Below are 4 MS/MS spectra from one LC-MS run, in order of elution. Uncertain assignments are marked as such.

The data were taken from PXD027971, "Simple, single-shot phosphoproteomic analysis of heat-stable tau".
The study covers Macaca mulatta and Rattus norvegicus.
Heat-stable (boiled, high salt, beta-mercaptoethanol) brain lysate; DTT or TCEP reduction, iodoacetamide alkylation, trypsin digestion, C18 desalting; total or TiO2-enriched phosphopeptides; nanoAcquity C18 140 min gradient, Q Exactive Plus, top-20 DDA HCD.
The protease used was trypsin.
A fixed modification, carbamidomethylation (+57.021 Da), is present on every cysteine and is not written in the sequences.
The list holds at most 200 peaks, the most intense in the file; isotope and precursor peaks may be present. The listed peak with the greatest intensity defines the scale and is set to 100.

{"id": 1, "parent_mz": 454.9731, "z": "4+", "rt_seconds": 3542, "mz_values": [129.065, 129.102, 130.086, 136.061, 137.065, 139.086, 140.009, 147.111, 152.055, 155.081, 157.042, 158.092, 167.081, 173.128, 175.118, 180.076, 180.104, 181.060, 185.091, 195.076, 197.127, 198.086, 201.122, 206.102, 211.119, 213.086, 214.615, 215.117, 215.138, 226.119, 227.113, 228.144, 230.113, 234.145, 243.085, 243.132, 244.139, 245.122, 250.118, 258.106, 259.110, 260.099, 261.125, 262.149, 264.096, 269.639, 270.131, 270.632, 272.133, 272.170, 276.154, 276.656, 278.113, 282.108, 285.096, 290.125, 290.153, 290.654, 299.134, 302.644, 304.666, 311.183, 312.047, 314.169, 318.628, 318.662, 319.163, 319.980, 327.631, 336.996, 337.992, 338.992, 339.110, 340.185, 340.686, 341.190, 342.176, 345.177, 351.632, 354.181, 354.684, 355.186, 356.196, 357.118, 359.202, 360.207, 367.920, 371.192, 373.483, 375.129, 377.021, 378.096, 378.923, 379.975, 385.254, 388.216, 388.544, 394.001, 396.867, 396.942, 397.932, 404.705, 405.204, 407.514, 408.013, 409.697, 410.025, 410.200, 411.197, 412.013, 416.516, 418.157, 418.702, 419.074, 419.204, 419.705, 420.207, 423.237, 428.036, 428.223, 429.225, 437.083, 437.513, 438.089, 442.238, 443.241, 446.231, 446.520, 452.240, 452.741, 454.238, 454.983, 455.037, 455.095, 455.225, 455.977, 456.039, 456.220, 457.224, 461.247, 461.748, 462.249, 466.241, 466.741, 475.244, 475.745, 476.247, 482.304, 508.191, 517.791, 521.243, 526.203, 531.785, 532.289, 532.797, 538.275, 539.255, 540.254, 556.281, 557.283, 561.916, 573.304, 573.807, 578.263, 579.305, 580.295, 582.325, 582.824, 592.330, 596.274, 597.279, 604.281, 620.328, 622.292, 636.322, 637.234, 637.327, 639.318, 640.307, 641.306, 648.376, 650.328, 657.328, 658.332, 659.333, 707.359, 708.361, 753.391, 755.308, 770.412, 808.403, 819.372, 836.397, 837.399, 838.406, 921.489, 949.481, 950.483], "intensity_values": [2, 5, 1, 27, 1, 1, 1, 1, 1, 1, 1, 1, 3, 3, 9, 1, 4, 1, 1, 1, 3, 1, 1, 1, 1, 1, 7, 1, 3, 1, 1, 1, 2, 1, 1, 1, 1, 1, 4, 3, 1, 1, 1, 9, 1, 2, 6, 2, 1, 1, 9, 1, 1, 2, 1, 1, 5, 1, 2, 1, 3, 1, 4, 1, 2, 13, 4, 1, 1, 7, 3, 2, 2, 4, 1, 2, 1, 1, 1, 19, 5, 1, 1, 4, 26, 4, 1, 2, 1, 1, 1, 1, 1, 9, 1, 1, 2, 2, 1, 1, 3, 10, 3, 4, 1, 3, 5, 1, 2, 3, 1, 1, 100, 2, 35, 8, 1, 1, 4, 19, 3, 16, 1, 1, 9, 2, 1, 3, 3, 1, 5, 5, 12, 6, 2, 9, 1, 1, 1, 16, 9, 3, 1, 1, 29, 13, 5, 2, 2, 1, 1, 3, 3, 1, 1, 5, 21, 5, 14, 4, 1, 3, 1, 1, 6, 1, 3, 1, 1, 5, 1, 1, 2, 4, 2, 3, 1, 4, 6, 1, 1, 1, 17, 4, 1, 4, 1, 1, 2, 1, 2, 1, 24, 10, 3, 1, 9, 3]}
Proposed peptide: ARVDHGAEIITQS[Phospho]PSR
Match probability: 99%
Modified residues: phosphorylation on S13
Elemental formula: C72H122N25O28P
Protein's organism: Rattus norvegicus
Residues the ladder does not order: A1-R2, V3-D4
Assignments:
129.065 → GA internal
158.092 → y1-NH3
167.081 → PS-H2O internal
175.118 → y1
180.104 → y3++
185.091 → PS internal
197.127 → IT-H2O internal
211.119 → b2-NH3
214.615 → y4-H3PO4++
215.117 → y4-H3PO4++ isotope
215.138 → IT internal
228.144 → b2
230.113 → TQ internal
243.132 → EI internal
244.139 → y2-H2O
245.122 → y2-NH3
258.106 → GAE internal
259.110 → GAE internal isotope
262.149 → y2
290.153 → b5++
290.654 → b5++ isotope
314.169 → AEI internal
318.628 → y5-H2O++
318.662 → b6++
319.163 → b6++ isotope
327.631 → y5++
341.190 → y3-H2O
342.176 → y3-NH3
345.177 → b7-H2O++
354.181 → b7++
354.684 → b7++ isotope
355.186 → b7++ 2nd isotope
359.202 → y3
360.207 → y3 isotope
371.192 → GAEI internal
388.544 → b11+++
409.697 → b8-H2O++
410.200 → b8-H2O++ isotope
418.702 → b8++
419.204 → b8++ isotope
419.705 → b8++ 2nd isotope
420.207 → b8++ 3rd isotope
428.223 → y4-H3PO4
429.225 → y4-H3PO4 isotope
442.238 → b4
443.241 → b4 isotope
466.241 → b9-H2O++
466.741 → b9-H2O++ isotope
475.244 → b9++
475.745 → b9++ isotope
476.247 → b9++ 2nd isotope
508.191 → y4-H2O
526.203 → y4
531.785 → b10++
532.289 → b10++ isotope
556.281 → y5-H3PO4
557.283 → y5-H3PO4 isotope
573.304 → b11-H2O++
573.807 → b11-H2O++ isotope
636.322 → b6
637.234 → y5-NH3
637.327 → b6 isotope
657.328 → y6-H3PO4
658.332 → y6-H3PO4 isotope
659.333 → y6-H3PO4 2nd isotope
707.359 → b7
708.361 → b7 isotope
755.308 → y6
770.412 → y7-H3PO4
808.403 → a8
819.372 → b8-NH3
836.397 → b8
837.399 → b8 isotope
838.406 → b8 2nd isotope
921.489 → a9
949.481 → b9
950.483 → b9 isotope

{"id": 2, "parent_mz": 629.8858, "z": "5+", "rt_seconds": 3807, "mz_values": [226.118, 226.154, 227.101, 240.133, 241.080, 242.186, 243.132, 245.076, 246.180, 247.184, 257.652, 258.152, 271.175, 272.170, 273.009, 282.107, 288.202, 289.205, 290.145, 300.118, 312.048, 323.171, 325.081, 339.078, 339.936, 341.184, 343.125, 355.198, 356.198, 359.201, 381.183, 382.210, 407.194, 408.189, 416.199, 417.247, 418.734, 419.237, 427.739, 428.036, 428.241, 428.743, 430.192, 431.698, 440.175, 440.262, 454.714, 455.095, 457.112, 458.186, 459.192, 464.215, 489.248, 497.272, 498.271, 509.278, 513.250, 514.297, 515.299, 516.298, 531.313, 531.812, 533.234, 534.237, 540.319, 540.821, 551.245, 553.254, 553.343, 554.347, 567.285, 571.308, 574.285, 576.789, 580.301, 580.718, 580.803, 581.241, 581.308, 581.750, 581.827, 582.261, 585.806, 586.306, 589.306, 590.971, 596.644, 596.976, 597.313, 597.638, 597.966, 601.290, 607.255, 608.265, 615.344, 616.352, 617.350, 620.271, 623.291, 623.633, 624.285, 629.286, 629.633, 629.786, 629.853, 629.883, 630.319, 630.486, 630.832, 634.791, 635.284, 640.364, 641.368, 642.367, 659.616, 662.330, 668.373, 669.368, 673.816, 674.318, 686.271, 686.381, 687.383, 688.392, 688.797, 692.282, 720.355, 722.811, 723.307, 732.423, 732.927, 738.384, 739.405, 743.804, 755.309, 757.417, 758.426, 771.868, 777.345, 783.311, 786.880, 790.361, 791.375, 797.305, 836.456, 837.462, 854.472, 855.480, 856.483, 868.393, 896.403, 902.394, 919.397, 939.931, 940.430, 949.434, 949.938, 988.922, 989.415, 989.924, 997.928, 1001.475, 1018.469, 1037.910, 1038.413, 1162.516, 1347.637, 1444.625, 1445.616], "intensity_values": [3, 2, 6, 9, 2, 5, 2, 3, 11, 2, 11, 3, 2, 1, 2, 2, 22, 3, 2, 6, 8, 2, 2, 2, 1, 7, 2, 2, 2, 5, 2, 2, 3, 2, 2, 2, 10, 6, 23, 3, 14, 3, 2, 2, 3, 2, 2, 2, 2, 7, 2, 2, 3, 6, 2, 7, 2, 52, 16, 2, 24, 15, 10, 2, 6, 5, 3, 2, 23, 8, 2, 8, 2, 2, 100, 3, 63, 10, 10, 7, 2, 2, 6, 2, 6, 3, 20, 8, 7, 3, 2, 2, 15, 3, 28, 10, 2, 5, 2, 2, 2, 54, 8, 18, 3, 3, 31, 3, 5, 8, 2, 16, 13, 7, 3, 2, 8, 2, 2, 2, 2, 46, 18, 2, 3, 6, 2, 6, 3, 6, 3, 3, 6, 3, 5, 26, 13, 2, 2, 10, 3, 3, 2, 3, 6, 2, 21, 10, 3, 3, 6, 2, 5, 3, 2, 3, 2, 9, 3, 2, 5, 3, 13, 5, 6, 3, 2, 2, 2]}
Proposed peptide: AQPSDSAPEKGNKSPS[Phospho]PPPDGS[Phospho]PAATPEIR
Match probability: 30%
Close rivals: AQPSDSAPEKGNKS[Phospho]PSPPPDGS[Phospho]PAATPEIR, probability 15%; AQPSDS[Phospho]APEKGNKSPSPPPDGS[Phospho]PAATPEIR, probability 10%; AQPS[Phospho]DSAPEKGNKSPSPPPDGS[Phospho]PAATPEIR, probability 10%
Localization is not certain.
Assignments (first sequence):
240.133 → PAA internal
257.652 → y4++
258.152 → y4++ isotope
271.175 → y2-NH3
282.107 → PSD-H2O internal
288.202 → y2
289.205 → y2 isotope
300.118 → PSD internal
355.198 → PEK internal
407.194 → PPPD internal
417.247 → y3
418.734 → y8-H2O++
419.237 → y8-H2O++ isotope
427.739 → y8++
428.241 → y8++ isotope
428.743 → y8++ 2nd isotope
458.186 → PSDSA internal
459.192 → PSDSA internal isotope
464.215 → PPPDG internal
497.272 → y4-NH3
498.271 → y4-NH3 isotope
514.297 → y4
515.299 → y4 isotope
516.298 → y4 2nd isotope
615.344 → y5
616.352 → y5 isotope
617.350 → y5 2nd isotope
629.883 → prec^5
668.373 → y6-H2O
686.381 → y6
687.383 → y6 isotope
688.392 → y6 2nd isotope
739.405 → y7-H2O
757.417 → y7
758.426 → y7 isotope
777.345 → y15-H3PO4++
836.456 → y8-H2O
837.462 → y8-H2O isotope
854.472 → y8
855.480 → y8 isotope
856.483 → y8 2nd isotope

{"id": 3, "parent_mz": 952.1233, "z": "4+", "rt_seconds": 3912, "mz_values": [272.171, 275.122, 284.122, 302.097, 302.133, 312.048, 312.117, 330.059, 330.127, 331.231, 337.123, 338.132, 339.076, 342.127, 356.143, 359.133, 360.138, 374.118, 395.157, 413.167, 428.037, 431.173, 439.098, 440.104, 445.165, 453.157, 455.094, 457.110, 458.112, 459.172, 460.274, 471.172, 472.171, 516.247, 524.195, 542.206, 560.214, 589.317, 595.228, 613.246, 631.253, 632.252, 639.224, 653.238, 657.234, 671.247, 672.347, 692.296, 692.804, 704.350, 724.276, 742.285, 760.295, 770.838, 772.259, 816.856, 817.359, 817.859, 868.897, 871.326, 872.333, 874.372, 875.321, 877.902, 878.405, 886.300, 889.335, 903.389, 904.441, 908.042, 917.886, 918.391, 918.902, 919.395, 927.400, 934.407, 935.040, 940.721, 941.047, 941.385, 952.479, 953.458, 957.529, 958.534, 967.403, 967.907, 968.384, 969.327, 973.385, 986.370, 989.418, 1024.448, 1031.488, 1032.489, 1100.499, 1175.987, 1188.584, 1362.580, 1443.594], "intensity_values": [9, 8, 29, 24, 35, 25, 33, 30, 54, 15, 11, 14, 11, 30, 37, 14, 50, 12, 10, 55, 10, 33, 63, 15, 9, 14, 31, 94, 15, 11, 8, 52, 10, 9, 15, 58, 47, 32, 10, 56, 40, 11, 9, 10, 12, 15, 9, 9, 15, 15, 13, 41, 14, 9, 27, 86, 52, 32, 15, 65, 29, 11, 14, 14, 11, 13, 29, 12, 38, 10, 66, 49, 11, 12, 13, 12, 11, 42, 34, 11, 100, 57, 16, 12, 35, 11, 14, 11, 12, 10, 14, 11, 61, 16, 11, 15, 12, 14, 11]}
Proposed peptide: AETEEAEEPEEDGEDNVSGS[Phospho]ASKHS[Phospho]PTEDEEIAK
Match probability: 40%
Close rivals: AETEEAEEPEEDGEDNVSGSAS[Phospho]KHS[Phospho]PTEDEEIAK, probability 25%; AETEEAEEPEEDGEDNVSGS[Phospho]AS[Phospho]KHSPTEDEEIAK, probability 10%; AETEEAEEPEEDGEDNVS[Phospho]GSASKHS[Phospho]PTEDEEIAK, probability 5%
Localization is not certain.
Protein's organism: Rattus norvegicus
Assignments (first sequence):
284.122 → b3-H2O
302.097 → EDG internal
302.133 → b3
312.117 → EEA-H2O internal
330.127 → EEA internal
331.231 → y3
338.132 → EEP-H2O internal
342.127 → ETE-H2O internal
356.143 → EEP internal
360.138 → ETE internal
374.118 → EED internal
413.167 → b4-H2O
431.173 → b4
459.172 → EEAE internal
460.274 → y4
471.172 → PEED internal
472.171 → PEED internal isotope
516.247 → y9++
542.206 → b5-H2O
560.214 → b5
589.317 → y5
613.246 → b6-H2O
631.253 → b6
632.252 → b6 isotope
657.234 → PEEDGE internal
704.350 → y6
742.285 → b7-H2O
760.295 → b7
871.326 → b8-H2O
872.333 → b8-H2O isotope
874.372 → y16-H3PO4++
889.335 → b8
917.886 → y17-H3PO4++
918.391 → y17-H3PO4++ isotope
968.384 → b9-H2O
1024.448 → y19-H3PO4++
1031.488 → y9
1032.489 → y9 isotope
1100.499 → y10-H3PO4

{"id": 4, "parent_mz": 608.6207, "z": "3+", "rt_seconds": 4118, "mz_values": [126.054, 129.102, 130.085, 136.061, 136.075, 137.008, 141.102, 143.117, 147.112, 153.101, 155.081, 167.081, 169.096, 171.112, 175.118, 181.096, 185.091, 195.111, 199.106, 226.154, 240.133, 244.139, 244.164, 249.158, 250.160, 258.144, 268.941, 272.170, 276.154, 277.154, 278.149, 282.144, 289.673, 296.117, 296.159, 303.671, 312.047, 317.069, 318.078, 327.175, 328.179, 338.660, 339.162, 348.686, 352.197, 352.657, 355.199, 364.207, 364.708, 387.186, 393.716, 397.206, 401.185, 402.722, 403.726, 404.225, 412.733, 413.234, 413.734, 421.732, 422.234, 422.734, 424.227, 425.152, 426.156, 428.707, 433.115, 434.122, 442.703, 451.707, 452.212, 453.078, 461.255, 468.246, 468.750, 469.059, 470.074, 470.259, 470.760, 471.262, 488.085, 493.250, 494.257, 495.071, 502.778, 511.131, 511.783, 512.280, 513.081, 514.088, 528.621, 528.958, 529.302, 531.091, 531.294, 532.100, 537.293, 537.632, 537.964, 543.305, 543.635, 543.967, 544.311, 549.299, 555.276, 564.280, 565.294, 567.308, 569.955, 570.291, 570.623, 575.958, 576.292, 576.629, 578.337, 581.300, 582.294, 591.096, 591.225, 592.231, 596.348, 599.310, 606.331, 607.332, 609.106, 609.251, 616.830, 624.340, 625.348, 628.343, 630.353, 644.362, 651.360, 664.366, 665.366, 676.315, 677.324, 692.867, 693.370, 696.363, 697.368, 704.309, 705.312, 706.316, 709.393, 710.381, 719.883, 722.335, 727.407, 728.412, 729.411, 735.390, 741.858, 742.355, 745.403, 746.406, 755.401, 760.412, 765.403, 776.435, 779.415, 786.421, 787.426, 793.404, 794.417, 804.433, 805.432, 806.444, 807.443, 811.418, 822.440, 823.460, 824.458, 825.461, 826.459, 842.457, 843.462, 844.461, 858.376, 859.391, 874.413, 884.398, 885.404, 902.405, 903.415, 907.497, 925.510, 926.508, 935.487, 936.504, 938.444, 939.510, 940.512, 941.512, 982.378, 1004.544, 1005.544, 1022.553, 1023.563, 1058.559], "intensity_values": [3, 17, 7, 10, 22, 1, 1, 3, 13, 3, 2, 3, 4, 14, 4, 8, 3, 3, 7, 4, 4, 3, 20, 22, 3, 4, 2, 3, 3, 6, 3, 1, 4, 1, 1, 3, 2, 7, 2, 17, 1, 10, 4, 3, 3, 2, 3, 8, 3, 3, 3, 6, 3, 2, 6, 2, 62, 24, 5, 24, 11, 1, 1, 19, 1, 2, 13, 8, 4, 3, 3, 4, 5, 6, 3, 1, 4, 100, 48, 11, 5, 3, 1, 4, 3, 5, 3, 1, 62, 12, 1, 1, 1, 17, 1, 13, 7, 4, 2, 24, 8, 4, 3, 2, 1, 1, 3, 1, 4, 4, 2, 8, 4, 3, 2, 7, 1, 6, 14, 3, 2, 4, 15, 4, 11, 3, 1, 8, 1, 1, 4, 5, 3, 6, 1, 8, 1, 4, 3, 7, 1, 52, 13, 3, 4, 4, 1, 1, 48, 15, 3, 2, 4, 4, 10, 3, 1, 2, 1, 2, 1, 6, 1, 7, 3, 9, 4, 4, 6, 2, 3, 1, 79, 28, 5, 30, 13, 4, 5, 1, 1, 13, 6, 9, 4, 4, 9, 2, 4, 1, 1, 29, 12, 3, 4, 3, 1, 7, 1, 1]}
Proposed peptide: SRT[Phospho]PS[Phospho]LPTPPTREPK
Match probability: 85%
Close rivals: S[Phospho]RTPS[Phospho]LPTPPTREPK, probability 15%
Localization is not certain.
Modified residues: phosphorylation on T3 and phosphorylation on S5
Elemental formula: C72H124N22O29P2
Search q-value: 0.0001
Residues the ladder does not order: S1-R2, P4-L6, R12-E13
Assignments (first sequence):
129.102 → y1-H2O
130.085 → y1-NH3
147.112 → y1
226.154 → y2-H2O
244.139 → b2
244.164 → y2
278.149 → PTP-H2O internal
296.117 → b5-H3PO4++
296.159 → PTP internal
327.175 → b3-H3PO4
328.179 → b3-H3PO4 isotope
352.657 → b6-H3PO4++
355.199 → y3-H2O
364.207 → y6++
364.708 → y6++ isotope
397.206 → TPPT internal
401.185 → b7-H3PO4++
403.726 → y7-H2O++
404.225 → y7-H2O++ isotope
412.733 → y7++
413.234 → y7++ isotope
413.734 → y7++ 2nd isotope
424.227 → b4-H3PO4
425.152 → b3
426.156 → b3 isotope
451.707 → b8-H3PO4++
452.212 → b8-H3PO4++ isotope
494.257 → PTPPT internal
502.778 → y9-H2O++
511.783 → y9++
529.302 → y4
575.958 → prec-H3PO4+++
576.292 → prec-H3PO4+++ isotope
576.629 → prec-H3PO4+++ 2nd isotope
581.300 → PPTRE internal
591.225 → b5-H3PO4
592.231 → b5-H3PO4 isotope
630.353 → y5
651.360 → y12-H3PO4++
704.309 → b6-H3PO4
705.312 → b6-H3PO4 isotope
706.316 → b6-H3PO4 2nd isotope
709.393 → y6-H2O
710.381 → y6-NH3
727.407 → y6
728.412 → y6 isotope
729.411 → y6 2nd isotope
741.858 → b13-H3PO4++
742.355 → b13-H3PO4++ isotope
806.444 → y7-H2O
824.458 → y7
825.461 → y7 isotope
826.459 → y7 2nd isotope
902.405 → b8-H3PO4
903.415 → b8-H3PO4 isotope
907.497 → y8-H2O
925.510 → y8
926.508 → y8 isotope
982.378 → b8-H2O
1004.544 → y9-H2O
1005.544 → y9-H2O isotope
1022.553 → y9
1023.563 → y9 isotope